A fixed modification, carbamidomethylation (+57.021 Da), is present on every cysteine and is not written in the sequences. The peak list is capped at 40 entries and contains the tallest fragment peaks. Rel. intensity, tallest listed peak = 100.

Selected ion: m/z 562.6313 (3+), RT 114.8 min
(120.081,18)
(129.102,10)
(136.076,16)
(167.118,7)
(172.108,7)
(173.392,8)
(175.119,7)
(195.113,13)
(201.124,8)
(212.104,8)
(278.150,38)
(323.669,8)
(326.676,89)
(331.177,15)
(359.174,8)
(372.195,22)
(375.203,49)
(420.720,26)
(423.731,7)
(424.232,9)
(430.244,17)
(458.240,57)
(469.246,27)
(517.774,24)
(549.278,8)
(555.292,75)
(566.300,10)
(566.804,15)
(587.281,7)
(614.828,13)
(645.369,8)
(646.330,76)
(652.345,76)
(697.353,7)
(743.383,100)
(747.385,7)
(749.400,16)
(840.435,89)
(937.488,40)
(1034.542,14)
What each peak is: 175.119 y1; 749.400 y6; 375.203 y6(2+); 423.731 y7(2+); 646.330 b6; 743.383 b7; 840.435 b8; 937.488 b9; 747.385 b14-18(2+); 120.081 imm(F)
Possible identities:
  ATCSLLPPPSFSPRR, doubtful, 35%
Observed mass: 1684.872 Da

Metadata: Experimental condition: organism: human gut microbiota; material: fecal microbes (stool). Digested with trypsin. Run on Orbitrap Fusion, fragmented with HCD.